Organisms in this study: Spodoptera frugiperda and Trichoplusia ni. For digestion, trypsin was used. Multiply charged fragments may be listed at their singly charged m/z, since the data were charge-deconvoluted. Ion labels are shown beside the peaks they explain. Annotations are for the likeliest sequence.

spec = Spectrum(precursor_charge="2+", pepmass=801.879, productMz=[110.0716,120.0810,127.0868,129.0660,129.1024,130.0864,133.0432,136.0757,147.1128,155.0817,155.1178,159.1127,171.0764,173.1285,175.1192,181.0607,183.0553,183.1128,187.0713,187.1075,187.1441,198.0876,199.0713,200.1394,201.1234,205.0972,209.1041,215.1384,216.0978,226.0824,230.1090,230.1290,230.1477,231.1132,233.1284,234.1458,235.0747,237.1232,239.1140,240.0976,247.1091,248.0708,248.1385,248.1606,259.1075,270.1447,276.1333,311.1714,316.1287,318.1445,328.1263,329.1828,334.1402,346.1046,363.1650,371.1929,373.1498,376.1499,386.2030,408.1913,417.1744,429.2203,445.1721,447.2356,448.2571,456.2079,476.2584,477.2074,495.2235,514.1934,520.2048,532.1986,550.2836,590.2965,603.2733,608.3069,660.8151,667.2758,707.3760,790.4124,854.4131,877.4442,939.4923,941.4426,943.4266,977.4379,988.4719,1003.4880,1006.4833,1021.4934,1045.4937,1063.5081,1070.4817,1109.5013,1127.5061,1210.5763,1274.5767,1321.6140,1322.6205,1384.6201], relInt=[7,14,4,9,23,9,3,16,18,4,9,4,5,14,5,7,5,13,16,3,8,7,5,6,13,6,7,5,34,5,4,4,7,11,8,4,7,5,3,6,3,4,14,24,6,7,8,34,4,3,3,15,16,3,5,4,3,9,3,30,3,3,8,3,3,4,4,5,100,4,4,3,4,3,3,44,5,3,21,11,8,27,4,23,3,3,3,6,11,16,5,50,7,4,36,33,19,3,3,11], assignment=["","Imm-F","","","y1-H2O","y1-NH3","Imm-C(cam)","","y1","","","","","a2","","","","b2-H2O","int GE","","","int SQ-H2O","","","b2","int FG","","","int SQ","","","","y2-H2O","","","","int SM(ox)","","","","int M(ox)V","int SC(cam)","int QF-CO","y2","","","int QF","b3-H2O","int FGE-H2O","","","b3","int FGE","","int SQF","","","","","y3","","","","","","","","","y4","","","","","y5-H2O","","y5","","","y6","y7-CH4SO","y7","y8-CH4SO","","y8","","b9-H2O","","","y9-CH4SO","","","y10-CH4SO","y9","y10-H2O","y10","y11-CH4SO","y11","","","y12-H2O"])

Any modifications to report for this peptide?
Yes, the following: oxidation on M8 and carbamidomethylation on C12.

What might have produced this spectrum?
LSQFGESM(ox)VISC(cam)TK
Match probability: 99%
Other contenders: none found

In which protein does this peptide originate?
DNA sliding clamp PCNA (pcna, Q8MYA5, Spodoptera frugiperda), residues 151 to 164 (not unique: other genes encoding it, 2).

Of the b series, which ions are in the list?
b2 and b3.